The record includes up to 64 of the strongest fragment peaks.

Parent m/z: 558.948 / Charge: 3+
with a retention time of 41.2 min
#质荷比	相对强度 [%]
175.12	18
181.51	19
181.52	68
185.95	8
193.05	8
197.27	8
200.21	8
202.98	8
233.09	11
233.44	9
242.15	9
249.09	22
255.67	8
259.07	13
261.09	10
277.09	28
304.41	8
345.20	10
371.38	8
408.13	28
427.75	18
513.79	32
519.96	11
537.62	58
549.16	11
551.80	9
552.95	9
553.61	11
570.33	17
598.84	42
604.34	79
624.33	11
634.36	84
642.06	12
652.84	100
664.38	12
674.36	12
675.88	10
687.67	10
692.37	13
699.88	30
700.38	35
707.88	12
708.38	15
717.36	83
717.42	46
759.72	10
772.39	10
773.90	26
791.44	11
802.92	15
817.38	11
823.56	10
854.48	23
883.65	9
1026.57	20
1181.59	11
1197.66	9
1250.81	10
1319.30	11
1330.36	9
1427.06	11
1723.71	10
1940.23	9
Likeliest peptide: M[+15.9949]EMAGITAHIGTITGR
Confidence in the match: 0.60
Runners-up: MEM[+15.9949]AGITAHIGTITGR, 0.35
The site of the modification is ambiguous.
Protein: Uncharacterized protein (CHLRE_03g200950v5, A8IXN7)
Residues: 48-63
Taxon: Chlamydomonas reinhardtii
Precursor neutral mass: 1673.822 Da
Marked peaks under the best match: 634.36: y13++, 604.34: y6+, 537.62: precursor-CH4SO+++, 717.42: y7+, 598.84: y12++, 700.38: y14++ isotope, 513.79: y10++, 699.88: y14++, 277.09: b2+, 408.13: b3+, 854.48: y8+, 249.09: a2+, 1026.57: y10+, 427.75: y8++, 175.12: y1+, 570.33: y11++, 259.07: b2-H2O+, 242.15: int(AGI), 552.95: precursor-H2O+++

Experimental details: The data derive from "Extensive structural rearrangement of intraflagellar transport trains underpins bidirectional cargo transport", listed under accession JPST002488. Organism: Chlamydomonas reinhardtii. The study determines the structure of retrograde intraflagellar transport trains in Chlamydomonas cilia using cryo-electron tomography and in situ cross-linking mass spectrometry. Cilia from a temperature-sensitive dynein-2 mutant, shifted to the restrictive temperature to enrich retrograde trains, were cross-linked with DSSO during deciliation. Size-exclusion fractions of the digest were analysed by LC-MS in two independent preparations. Experimental condition: strain: CC-4422 (dhc1b-3, mt+); genotype: dhc1b-3 temperature-sensitive dynein-2 heavy chain mutant; material: cilia; treatment: 34 °C for 10 hours, in situ DSSO cross-linking; medium: Tris-acetate-phosphate (TAP); extract: DSSO cross-linked peptides, size exclusion chromatography fraction; fraction: SEC C4. The enzyme used for digestion was trypsin. Instrument | Orbitrap Eclipse.